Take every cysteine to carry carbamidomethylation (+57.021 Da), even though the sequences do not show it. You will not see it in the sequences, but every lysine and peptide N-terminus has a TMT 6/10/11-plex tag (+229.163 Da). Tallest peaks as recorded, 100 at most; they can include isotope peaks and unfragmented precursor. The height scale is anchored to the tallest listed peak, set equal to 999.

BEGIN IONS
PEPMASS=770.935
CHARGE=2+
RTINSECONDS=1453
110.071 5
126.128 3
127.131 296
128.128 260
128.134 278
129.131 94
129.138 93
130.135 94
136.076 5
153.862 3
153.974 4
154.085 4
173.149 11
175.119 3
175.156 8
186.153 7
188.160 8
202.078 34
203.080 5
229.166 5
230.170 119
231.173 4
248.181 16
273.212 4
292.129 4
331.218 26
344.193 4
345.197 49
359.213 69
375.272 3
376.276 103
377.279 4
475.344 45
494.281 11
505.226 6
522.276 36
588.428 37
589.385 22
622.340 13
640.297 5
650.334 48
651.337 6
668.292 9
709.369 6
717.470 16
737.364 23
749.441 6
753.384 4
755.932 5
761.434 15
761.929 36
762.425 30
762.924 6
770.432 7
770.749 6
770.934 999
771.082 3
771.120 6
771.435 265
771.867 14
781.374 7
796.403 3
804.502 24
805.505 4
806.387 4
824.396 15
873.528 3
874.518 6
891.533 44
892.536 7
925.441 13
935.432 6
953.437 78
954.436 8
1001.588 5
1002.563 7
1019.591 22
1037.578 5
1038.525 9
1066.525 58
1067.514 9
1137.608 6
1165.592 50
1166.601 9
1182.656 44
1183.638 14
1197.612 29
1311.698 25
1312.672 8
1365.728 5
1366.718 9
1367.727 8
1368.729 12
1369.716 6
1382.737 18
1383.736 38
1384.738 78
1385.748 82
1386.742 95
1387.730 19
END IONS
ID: EYQSSELVK
How sure: confident
Modified residues: only the fixed ones
Molecular formula: C63[13C]8H115N13[15N]2O22
Monoisotopic mass: 1539.8550 Da
Explained intensity: 82%
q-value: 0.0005
Peak annotations:
prec++: 770.934
reporter: 127.131
reporter: 128.134
prec++ isotope: 771.435
reporter: 128.128
tag ion: 230.170
y(1): 376.276
reporter: 130.135
reporter: 129.131
reporter: 129.138
b(6): 953.437
b(1): 359.213
b(7): 1066.525
b(8): 1165.592
b(3): 650.334
y(2): 475.344
y(6): 891.533
y(8): 1182.656
y(3): 588.428
b(2): 522.276
prec-H2O++: 761.929
prec-H2O++ isotope: 762.425
a(1): 331.218
y(5): 804.502
b(4): 737.364
y(7): 1019.591
y(4): 717.470
b(5): 824.396
a(3): 622.340
a(6): 925.441
a(2): 494.281
b(8) isotope: 1166.601
a(7): 1038.525
b(6) isotope: 954.436
y(6) isotope: 892.536
y(7)-NH3: 1002.563
b(6)-H2O: 935.432
a(4): 709.369
prec-H2O++ 2nd isotope: 762.924
b(3) isotope: 651.337
Y immonium: 136.076
y(7)-H2O: 1001.588
y(1) isotope: 377.279
tag ion isotope: 231.173
b(5)-H2O: 806.387
y(5) isotope: 805.505
int. YQ: 292.129
a(5): 796.403
reporter: 126.128
y(6)-H2O: 873.528

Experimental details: Organism(s): Chryseobacterium sp. P567. Experimental condition: strain: WX1; material: cells; time: 24 h; medium: doxycycline degradation medium. The proteins were cleaved with trypsin. Spectra were acquired by HCD fragmentation; the instrument was Orbitrap Exploris 480.